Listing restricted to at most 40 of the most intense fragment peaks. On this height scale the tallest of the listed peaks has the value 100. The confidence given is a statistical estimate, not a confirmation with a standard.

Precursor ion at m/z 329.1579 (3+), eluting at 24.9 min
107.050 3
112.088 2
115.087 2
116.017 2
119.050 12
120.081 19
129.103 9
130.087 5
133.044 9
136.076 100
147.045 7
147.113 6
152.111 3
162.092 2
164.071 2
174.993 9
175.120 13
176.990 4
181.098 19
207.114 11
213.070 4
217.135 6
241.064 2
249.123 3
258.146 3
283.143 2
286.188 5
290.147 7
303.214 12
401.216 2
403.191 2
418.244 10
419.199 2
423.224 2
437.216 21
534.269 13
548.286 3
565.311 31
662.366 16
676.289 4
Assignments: 147.11: y1 | 303.21: y2 | 152.11: y2^2 | 418.24: y3 | 565.31: y4 | 662.37: y5 | 129.10: y1-18 | 130.09: y1-17 | 286.19: y2-17 | 401.22: y3-17 | 548.29: y4-17 | 403.19: y6-17^2 | 112.09: imm R-17 | 120.08: imm F | 133.04: imm C(cam) | 136.08: imm Y
Interpretation: YC[+57.0215]PFDRK
P(correct): 0.99
Runners-up: none in contention
Modified residues: carbamidomethylation on C2; Chemical formula: C44H64N12O12S; Calculated mass: 984.4487 Da; Precursor error: +3.2 ppm; Share of listed intensity explained: 60%; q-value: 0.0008; Order taken from the database: Y1-C2

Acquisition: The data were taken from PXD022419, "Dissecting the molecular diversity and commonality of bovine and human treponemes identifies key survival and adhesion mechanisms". Digested with trypsin. Measurements were performed with Q Exactive as the instrument.